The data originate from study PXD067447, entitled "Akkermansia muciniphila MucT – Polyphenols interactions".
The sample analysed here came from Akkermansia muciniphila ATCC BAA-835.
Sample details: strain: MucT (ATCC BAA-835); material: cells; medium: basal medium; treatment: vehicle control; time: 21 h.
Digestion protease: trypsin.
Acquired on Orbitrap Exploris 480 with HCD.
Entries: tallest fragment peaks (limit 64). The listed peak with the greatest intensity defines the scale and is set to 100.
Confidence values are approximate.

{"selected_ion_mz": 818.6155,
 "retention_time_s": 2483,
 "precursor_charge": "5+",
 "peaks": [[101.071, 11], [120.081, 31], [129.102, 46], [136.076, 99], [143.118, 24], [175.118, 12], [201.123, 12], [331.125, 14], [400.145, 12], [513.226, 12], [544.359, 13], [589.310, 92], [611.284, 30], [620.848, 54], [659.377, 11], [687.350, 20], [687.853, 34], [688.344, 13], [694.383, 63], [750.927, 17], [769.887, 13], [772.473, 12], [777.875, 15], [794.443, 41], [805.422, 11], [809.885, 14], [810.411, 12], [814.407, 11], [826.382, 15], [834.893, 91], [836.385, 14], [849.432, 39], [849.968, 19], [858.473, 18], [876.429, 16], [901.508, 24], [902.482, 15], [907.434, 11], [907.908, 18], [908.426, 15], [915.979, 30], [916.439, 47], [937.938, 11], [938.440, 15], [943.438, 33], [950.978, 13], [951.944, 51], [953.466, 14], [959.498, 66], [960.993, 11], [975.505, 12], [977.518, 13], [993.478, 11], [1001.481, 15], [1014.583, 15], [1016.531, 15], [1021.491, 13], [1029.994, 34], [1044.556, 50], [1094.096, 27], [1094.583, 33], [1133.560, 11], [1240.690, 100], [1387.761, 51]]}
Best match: DFRGLPYKSFDGNGNYAVGISDQSIFPEIELDQIKR (prob. 0.99)
Modifications: none | Formula: C184H278N48O58 | Theoretical neutral mass: 4088.0280 Da | Precursor mass error: +3.2 ppm | Share of listed intensity explained: 76% | Cleavages seen: 22 of 35 | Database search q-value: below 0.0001 | Protein: Large ribosomal subunit protein uL5 (rplE, B2UQM3) | Observed mass: 4088.041 Da
Annotation: y10+ 1240.690; immonium Y 136.076; b5+ 589.310; b15++ 834.893; y16++ 959.498; y11++ 694.383; y10++ 620.848; b17++ 951.944; y11+ 1387.761; y18++ 1044.556; b16++ 916.439; y13++ 794.443; b7+ 849.432; b19++ 1029.994; b17-NH3++ 943.438; immonium F 120.081; y15++ 915.979; b16+++ 611.284; y19++ 1094.096; y7+ 901.508; y14-NH3++ 849.968; y14++ 858.473; b16-NH3++ 907.908; y12++ 750.927; b18++ 1001.481; b15-NH3++ 826.382; y8+ 1014.583; b14++ 777.875; int(SDQ) 331.125; b19-NH3++ 1021.491; y4+ 544.359; y16-NH3++ 950.978; b8+ 977.518; y6+ 772.473; int(IS) 201.123; y1+ 175.118; immonium Q 101.071; b16-H2O++ 907.434; y5+ 659.377